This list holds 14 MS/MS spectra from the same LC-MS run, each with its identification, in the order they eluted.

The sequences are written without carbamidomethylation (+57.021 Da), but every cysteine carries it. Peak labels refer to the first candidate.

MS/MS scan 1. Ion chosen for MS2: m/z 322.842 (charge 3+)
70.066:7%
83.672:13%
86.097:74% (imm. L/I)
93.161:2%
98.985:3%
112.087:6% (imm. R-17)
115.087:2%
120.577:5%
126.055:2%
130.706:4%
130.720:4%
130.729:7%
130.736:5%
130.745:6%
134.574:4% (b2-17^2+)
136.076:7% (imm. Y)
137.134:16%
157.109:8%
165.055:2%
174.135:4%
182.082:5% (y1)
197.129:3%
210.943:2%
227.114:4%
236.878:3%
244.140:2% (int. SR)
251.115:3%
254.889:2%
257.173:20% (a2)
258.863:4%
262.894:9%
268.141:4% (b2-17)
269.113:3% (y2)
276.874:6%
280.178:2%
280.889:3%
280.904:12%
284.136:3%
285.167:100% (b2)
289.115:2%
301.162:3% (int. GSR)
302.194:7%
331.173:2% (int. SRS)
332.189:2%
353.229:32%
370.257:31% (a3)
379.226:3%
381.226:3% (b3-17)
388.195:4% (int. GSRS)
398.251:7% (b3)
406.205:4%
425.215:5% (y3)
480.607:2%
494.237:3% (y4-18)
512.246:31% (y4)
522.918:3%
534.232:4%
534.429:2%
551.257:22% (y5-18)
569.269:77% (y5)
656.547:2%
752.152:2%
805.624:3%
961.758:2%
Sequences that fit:
  RQIGSRSY (0.99)
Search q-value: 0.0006 | Source protein: RNA-binding protein FXR1 (FXR1, P51114) | Taxon: Homo sapiens

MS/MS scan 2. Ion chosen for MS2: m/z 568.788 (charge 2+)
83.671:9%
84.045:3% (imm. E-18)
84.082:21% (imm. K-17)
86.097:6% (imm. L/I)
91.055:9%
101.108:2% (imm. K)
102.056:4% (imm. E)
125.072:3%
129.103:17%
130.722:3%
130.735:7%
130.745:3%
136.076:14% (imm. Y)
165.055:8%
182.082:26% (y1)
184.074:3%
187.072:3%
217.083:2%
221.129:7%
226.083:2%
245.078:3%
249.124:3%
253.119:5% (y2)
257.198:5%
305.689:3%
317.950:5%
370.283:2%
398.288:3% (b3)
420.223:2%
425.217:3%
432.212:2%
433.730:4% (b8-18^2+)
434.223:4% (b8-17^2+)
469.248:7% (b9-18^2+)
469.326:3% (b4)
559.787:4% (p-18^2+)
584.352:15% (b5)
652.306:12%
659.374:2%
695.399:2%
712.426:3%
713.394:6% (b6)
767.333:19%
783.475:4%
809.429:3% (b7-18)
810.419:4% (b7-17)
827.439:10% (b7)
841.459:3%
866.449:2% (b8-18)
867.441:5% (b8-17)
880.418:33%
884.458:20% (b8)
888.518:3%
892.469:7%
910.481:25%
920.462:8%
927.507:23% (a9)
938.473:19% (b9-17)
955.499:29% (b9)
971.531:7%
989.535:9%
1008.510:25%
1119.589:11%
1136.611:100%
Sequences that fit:
  RKIADENGAY (0.99)
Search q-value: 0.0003 | Source protein: Serine hydroxymethyltransferase, cytosolic (SHMT1, P34896) | Taxon: Homo sapiens

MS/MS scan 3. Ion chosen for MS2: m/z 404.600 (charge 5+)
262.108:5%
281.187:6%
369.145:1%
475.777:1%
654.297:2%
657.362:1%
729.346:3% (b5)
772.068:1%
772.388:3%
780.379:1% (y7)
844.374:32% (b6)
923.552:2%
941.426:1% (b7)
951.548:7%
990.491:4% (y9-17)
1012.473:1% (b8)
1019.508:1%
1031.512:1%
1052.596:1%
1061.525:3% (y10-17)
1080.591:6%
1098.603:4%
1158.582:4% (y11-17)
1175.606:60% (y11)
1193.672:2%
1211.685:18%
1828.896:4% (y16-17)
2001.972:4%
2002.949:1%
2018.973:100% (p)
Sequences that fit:
  (ac)-MQRRDDPAARMSRSSGR (0.90)
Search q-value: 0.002 | Source protein: KH domain-containing, RNA-binding, signal transduction-associated protein 1 (KHDRBS1, Q07666) | Taxon: Homo sapiens

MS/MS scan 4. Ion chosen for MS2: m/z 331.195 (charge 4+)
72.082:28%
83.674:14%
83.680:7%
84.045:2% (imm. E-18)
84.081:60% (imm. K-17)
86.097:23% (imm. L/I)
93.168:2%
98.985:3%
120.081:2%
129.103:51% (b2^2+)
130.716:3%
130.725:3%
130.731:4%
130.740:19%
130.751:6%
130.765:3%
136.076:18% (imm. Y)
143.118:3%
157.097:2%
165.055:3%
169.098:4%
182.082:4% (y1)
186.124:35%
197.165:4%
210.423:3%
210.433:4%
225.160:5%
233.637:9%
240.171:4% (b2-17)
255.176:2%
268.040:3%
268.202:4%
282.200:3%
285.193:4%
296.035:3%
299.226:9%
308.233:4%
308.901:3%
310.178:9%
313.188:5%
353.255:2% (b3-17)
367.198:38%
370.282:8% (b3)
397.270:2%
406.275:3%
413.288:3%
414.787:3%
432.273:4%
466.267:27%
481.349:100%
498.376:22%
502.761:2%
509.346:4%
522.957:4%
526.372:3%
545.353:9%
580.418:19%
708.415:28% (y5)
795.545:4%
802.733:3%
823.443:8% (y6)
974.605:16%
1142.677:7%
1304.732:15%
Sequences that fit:
  KKLEDIRTRY (0.99)
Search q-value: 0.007 | Source protein: Splicing factor 3B subunit 3 (SF3B3, Q15393) | Taxon: Homo sapiens
Likely co-fragmented peptide: KKVGIVGKY/3 at m/z 331.21, with y2 310.178, y3 367.198, b4 413.288, y4 466.267, b5 526.372

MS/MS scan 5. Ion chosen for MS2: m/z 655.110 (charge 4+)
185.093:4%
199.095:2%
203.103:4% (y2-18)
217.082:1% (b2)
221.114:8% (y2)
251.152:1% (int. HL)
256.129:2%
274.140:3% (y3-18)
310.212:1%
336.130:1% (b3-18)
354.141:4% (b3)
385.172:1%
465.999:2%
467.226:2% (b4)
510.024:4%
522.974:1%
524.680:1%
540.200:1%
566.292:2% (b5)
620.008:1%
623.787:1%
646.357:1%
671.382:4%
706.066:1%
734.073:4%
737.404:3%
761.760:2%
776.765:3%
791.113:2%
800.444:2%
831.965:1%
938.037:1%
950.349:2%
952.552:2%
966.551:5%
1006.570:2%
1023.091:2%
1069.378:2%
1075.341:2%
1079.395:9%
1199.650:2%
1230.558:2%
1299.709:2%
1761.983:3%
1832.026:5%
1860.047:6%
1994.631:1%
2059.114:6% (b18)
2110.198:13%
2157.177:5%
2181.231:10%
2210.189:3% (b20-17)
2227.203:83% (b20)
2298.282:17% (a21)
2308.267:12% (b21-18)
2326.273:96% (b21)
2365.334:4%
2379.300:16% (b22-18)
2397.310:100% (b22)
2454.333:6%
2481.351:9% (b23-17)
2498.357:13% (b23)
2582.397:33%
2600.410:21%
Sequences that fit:
  TDHLVKTHTRVSVQRTQAPAVATT (0.90)
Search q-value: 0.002 | Source protein: Small ribosomal subunit protein uS5 (RPS2, P15880) | Taxon: Homo sapiens

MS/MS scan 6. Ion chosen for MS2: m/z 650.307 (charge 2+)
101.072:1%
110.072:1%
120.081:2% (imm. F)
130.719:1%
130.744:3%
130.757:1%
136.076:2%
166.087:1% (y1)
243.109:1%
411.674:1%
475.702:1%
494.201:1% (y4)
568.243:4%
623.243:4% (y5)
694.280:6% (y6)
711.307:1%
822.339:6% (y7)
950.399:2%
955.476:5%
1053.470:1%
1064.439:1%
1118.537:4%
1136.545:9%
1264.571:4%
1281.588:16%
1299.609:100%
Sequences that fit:
  TKTFQAEPCAF (0.90)
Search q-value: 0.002 | Source protein: Fibrous sheath-interacting protein 2 (FSIP2, Q5CZC0) | Taxon: Homo sapiens

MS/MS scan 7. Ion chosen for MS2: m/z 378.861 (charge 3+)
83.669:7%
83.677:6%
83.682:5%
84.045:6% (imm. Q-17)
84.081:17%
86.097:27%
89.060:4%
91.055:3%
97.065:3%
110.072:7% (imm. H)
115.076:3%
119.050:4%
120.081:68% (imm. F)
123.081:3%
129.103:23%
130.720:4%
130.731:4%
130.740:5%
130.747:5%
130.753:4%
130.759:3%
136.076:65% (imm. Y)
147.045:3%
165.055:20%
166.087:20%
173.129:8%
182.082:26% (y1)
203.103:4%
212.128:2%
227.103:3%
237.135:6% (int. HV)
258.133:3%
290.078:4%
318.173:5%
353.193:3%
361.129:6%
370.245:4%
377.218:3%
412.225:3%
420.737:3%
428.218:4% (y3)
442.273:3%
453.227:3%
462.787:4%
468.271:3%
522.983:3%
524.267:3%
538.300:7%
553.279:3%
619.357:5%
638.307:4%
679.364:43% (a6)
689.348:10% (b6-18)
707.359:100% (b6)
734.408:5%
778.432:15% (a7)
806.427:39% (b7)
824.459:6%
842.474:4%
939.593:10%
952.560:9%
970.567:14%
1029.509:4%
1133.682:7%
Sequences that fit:
  TQRSPHVFY (0.95)
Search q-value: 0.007 | Source protein: Ubiquitin carboxyl-terminal hydrolase 9X (USP9X, Q93008) | Taxon: Homo sapiens

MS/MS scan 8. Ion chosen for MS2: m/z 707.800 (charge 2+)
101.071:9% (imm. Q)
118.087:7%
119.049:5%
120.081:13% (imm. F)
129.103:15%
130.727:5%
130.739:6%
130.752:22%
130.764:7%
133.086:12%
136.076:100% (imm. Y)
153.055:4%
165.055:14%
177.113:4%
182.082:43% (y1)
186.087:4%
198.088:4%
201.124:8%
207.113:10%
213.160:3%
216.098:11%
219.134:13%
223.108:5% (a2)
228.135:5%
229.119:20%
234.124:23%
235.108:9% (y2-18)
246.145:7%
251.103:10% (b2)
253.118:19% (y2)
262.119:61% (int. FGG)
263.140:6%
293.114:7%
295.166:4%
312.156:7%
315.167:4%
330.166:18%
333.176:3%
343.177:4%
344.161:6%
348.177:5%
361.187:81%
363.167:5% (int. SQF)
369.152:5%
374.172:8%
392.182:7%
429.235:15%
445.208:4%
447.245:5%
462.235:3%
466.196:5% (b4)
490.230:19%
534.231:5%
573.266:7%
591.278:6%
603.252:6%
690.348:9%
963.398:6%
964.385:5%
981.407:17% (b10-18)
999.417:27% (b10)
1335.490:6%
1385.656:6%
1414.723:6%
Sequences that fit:
  YSSQFGGGSQYAY (0.90)
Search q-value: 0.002 | Source protein: Eukaryotic translation initiation factor 3 subunit D (EIF3D, O15371) | Taxon: Homo sapiens

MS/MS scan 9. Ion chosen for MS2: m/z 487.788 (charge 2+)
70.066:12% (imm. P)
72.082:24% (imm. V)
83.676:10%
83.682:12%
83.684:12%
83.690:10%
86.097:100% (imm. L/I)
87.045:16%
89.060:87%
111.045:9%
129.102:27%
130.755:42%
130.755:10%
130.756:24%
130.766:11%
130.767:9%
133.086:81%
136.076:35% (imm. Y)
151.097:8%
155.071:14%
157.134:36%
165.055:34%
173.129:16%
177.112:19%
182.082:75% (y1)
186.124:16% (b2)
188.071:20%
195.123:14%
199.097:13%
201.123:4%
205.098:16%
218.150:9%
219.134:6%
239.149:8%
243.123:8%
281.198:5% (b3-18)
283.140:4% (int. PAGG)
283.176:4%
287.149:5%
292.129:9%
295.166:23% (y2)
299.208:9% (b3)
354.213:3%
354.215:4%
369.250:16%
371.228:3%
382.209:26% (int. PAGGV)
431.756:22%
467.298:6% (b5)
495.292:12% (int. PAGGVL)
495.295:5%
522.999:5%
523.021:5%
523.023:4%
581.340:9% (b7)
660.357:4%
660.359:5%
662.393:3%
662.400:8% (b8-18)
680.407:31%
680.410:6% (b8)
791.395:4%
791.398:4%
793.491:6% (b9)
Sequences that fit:
  GKLPAGGVLY (0.99)
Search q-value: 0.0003 | Source protein: Protein PRRC2A (PRRC2A, P48634) | Taxon: Homo sapiens

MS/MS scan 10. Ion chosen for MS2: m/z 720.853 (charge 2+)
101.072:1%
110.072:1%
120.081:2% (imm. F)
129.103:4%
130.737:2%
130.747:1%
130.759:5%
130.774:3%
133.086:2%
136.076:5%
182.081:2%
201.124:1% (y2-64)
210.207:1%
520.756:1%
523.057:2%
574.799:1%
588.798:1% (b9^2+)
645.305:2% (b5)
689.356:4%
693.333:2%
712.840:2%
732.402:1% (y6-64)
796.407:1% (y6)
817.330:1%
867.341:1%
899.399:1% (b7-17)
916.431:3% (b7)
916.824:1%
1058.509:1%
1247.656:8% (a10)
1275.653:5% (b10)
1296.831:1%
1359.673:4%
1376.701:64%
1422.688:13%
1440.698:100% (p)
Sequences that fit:
  RMLEDRDLFVM(ox) (0.90)
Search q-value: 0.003 | Source protein: Eukaryotic translation initiation factor 3 subunit A (EIF3A, Q14152) | Taxon: Homo sapiens

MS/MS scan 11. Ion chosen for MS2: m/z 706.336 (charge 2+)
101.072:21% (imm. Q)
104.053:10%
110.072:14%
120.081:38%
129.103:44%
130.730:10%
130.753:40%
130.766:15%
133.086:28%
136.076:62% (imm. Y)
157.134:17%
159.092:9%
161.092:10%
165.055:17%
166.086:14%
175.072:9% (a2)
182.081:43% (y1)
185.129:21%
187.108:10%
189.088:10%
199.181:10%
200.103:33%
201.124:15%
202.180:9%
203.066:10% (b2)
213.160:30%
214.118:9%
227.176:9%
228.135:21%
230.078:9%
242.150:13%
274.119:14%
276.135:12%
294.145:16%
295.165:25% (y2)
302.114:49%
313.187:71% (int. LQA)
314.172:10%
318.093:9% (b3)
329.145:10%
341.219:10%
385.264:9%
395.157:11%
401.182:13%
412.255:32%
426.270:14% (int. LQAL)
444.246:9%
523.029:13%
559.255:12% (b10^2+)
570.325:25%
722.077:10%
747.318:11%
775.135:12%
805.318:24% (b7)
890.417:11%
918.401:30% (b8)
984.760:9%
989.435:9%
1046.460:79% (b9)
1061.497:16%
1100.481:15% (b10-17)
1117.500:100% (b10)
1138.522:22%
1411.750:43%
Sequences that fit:
  DSDTEKELQALY (0.99)
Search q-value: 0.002 | Source protein: Eukaryotic translation initiation factor 4 gamma 3 (EIF4G3, O43432) | Taxon: Homo sapiens

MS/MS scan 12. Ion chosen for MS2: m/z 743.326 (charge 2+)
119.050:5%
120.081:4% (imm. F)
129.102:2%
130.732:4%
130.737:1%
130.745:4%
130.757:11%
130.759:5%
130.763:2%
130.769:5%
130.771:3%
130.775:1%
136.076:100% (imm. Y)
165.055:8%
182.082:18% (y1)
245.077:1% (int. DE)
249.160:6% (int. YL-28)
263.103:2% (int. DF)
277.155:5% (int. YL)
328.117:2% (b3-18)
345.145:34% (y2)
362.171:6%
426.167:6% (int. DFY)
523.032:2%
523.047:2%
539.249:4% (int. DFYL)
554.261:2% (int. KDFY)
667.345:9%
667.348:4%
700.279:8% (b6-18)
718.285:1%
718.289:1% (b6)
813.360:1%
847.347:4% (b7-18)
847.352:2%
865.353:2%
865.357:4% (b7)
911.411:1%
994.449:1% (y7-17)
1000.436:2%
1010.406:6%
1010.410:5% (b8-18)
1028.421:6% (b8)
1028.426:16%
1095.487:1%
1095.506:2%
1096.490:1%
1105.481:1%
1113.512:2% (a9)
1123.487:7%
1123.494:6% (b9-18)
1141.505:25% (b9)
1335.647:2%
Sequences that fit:
  ETDEKDFYLYY (0.99)
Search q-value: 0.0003 | Source protein: ATP-dependent RNA helicase DDX24 (DDX24, Q9GZR7) | Taxon: Homo sapiens

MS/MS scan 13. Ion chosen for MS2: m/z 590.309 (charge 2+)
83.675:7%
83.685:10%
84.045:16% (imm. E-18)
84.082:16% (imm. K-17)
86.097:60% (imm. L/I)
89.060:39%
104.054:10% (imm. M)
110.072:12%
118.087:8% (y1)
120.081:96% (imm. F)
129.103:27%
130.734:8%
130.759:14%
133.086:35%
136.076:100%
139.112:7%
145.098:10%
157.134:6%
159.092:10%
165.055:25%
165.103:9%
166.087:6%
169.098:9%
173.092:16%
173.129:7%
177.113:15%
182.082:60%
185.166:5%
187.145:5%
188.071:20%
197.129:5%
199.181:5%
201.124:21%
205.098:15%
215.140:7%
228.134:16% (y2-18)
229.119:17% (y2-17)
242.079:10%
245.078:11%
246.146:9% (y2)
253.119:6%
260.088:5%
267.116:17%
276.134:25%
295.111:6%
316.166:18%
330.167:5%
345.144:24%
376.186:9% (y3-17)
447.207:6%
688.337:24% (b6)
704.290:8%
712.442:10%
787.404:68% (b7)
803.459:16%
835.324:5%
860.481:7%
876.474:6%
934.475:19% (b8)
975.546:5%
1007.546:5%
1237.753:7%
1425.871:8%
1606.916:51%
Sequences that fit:
  KMLDEAVFQV (0.90)
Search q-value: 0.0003 | Source protein: Neuron navigator 1 (NAV1, Q8NEY1) | Taxon: Homo sapiens

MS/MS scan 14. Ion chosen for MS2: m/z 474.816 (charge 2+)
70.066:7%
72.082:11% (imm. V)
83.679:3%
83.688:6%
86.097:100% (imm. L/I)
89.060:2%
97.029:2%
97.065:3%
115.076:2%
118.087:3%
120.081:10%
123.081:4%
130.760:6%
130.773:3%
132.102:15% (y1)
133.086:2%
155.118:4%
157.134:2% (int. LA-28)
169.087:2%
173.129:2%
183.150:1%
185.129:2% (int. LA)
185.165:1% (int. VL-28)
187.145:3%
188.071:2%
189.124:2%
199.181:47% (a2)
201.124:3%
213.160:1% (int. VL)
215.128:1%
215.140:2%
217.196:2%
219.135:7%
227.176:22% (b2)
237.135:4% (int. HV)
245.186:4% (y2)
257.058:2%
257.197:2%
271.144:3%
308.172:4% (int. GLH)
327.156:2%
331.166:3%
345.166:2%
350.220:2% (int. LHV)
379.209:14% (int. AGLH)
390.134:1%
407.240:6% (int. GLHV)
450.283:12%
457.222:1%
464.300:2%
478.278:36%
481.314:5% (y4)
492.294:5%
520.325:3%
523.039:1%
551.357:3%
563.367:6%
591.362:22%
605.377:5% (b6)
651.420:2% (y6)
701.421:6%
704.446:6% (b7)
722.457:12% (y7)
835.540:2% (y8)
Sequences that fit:
  LLAGLHVLL (0.85)
  LLLQHVLL (0.15)
More than one peptide fits the precursor and some of the fragments.
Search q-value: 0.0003 | Source protein: E3 ubiquitin-protein ligase UBR2 (UBR2, Q8IWV8) | Taxon: Homo sapiens

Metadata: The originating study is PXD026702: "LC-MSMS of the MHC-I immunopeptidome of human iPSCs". The material is from Homo sapiens. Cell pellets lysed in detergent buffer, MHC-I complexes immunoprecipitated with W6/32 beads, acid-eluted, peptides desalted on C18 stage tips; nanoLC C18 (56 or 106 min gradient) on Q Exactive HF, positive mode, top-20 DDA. The peptides were not produced by a protease digestion step. Acquired on Q Exactive HF.